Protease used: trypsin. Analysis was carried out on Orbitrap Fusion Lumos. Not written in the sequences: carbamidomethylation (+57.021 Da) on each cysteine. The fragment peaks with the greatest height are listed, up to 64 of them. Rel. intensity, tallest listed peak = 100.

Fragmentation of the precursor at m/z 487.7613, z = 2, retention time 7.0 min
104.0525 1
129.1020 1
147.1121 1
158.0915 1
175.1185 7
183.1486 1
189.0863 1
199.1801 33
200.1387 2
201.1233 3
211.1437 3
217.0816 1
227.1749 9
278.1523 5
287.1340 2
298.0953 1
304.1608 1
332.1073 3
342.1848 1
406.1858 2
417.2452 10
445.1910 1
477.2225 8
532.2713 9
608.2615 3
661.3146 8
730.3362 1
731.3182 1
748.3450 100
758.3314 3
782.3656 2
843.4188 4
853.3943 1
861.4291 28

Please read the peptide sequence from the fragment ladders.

The 2+ precursor at m/z 487.7613 corresponds to a neutral mass of 973.508 Da.

The y ladder begins at 19.018 (water plus a proton) and is read from the C-terminus:
y1 175.1185: +156.1007 = R
y2 304.1608: +129.0423 = E
y3 417.2452: +113.0844 = L/I
y4 532.2713: +115.0261 = D
y5 661.3146: +129.0433 = E
y6 748.3450: +87.0304 = S
y7 861.4291: +113.0841 = L/I
What remains between the final y ion and the whole peptide (MH+)? 113.09 = L/I

The peptide assignment is ILSEDIER, for which the calculated mass is 973.508 Da. The steps do not tell L from I, so the letters chosen there are not shown by the ladders.

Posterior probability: 0.99
Peak annotations: 158.0915 (y1-17), 175.1185 (y1), 189.0863 (internal SE-28), 199.1801 (a2), 201.1233 (internal LS), 217.0816 (internal SE), 227.1749 (b2), 287.1340 (y2-17), 304.1608 (y2), 332.1073 (internal SED), 417.2452 (y3), 445.1910 (internal LSED), 532.2713 (y4), 661.3146 (y5), 730.3362 (y6-18), 731.3182 (y6-17), 748.3450 (y6), 843.4188 (y7-18), 861.4291 (y7)